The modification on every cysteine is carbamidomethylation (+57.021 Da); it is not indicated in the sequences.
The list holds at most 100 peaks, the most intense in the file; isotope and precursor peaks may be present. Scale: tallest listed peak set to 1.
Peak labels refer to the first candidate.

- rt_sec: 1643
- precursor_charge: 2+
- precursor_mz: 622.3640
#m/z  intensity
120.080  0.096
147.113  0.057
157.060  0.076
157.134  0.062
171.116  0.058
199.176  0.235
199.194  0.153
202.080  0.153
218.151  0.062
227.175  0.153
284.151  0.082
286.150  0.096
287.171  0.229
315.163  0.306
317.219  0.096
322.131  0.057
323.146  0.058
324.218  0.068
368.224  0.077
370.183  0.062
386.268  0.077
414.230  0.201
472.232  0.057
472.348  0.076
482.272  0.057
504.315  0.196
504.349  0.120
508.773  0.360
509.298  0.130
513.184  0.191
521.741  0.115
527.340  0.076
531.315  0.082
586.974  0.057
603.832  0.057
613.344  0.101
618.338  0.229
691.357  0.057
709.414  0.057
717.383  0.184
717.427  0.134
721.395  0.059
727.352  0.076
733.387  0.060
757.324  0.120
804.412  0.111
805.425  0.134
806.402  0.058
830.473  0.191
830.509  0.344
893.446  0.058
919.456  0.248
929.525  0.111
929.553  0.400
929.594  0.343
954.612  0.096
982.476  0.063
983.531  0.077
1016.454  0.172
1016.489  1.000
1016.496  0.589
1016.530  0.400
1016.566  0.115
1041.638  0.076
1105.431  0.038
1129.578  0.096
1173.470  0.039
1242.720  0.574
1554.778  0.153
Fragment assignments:
147.113 → y1
218.151 → y2
317.219 → y3
531.315 → y5
618.338 → y6
717.427 → y7
830.509 → y8
929.553 → y9
202.080 → b3
315.163 → b4
414.230 → b5
509.298 → b6-H2O
287.171 → a4
Suggested sequence: SGGIVLVSDVVAK (prob. 99%)
Mods: none
Calculated monoisotopic mass: 1242.7184 Da
Share of listed intensity explained: 23%

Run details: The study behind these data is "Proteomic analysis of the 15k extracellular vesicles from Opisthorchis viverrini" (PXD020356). Source organism: Opisthorchis viverrini. The study characterises the proteome of the larger extracellular vesicles (microvesicles pelleting at 15,000 g) released by the liver fluke Opisthorchis viverrini. Vesicles were split into surface-exposed peptides, luminal cargo and membrane-associated proteins, and each fraction was analysed by LC-MS/MS. Sample details: material: extracellular vesicles pelleting at 15,000 g (microvesicles); extract: EV cargo (luminal) proteins. The proteins had been digested by trypsin. Tandem mass spectra were obtained on TripleTOF 6600.